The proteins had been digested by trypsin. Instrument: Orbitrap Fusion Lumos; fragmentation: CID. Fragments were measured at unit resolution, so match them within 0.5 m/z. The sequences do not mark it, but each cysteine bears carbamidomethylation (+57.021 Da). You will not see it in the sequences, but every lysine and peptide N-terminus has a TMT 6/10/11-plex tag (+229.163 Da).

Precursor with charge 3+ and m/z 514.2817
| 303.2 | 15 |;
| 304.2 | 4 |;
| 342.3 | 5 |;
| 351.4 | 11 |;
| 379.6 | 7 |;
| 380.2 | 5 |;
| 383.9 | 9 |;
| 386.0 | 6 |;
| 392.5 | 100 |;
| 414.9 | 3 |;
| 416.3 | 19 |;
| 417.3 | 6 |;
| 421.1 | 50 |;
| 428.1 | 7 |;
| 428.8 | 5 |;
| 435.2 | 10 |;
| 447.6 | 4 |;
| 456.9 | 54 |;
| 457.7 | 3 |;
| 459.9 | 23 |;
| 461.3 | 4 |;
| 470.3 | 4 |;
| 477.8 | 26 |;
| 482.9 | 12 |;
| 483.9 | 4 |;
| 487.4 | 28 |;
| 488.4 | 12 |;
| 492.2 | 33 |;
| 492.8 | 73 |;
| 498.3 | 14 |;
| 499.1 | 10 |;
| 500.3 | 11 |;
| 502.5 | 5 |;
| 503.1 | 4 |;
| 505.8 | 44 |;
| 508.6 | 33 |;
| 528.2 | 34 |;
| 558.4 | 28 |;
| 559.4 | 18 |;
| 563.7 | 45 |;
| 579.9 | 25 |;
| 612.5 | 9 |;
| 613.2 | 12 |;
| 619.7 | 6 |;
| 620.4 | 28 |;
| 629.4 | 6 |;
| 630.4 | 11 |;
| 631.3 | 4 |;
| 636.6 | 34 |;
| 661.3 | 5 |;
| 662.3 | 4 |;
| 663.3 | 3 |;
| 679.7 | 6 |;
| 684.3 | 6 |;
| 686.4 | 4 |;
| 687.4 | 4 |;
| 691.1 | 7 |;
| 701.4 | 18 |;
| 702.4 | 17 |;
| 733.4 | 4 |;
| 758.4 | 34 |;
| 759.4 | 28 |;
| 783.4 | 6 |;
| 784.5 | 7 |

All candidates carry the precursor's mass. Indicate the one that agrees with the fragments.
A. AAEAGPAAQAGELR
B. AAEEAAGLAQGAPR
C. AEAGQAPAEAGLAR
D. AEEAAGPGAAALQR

D fits best. Ion matches (b and y): 4 for A, 5 for B, 10 for C and 15 for D.

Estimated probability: 0.99
Ions assigned: 392.5 [y8++]; 456.9 [b8++]; 421.1 [y9++]; 563.7 [b11++]; 528.2 [b10++]; 758.4 [b6]; 508.6 [precursor-H2O+++]; 492.2 [b9++ or y11++]; 558.4 [y5]; 487.4 [y4]; 416.3 [y3]; 701.4 [b5]; 303.2 [y2]; 488.4 [y4 isotope]; 630.4 [b4]; 783.4 [y8]; 417.3 [y3 isotope]; 629.4 [y6]; 631.3 [b4 isotope]; 470.3 [y4-NH3]; 686.4 [y7]